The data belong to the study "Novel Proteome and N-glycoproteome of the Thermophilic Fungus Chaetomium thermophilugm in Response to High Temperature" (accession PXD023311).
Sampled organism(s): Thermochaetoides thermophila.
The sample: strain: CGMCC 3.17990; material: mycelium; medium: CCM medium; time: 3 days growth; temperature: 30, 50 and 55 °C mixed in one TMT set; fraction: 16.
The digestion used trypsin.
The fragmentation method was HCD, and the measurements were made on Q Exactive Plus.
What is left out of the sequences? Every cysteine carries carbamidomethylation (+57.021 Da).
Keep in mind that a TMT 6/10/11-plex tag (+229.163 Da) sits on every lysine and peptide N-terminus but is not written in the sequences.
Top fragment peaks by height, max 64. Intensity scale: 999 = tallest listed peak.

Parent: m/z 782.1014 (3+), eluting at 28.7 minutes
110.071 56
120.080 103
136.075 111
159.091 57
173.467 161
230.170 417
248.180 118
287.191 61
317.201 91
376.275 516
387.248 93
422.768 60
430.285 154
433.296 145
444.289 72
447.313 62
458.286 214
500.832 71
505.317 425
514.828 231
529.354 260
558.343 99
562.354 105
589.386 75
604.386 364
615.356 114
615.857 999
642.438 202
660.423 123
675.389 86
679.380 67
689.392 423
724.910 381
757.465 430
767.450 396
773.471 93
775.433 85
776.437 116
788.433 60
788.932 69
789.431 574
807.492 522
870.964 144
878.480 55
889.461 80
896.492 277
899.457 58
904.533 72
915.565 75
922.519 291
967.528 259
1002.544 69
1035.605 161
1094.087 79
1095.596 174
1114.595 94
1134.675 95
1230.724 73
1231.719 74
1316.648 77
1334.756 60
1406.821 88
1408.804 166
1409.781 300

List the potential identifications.
KGEAALSDFAEYVEK [99%]

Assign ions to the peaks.
* 615.857 = b8++
* 789.431 = b11++
* 376.275 = y1+
* 505.317 = y2+
* 689.392 = b9++
* 230.170 = tag ion
* 767.450 = y4+
* 724.910 = b10++
* 604.386 = y3+
* 896.492 = y5+
* 967.528 = y6+
* 514.828 = b6++
* 458.286 = b5++
* 870.964 = b12++
* 136.075 = Y immonium
* 120.080 = F immonium
* 558.343 = b7++
* 1114.595 = y7+
* 387.248 = b3++
* 1316.648 = y9+
* 915.565 = b5+
* 422.768 = b4++
* 878.480 = y5-H2O+

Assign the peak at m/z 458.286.
The ion b5++ accounts for m/z 458.286: the first 5 residues (KGEAA), charge 2+.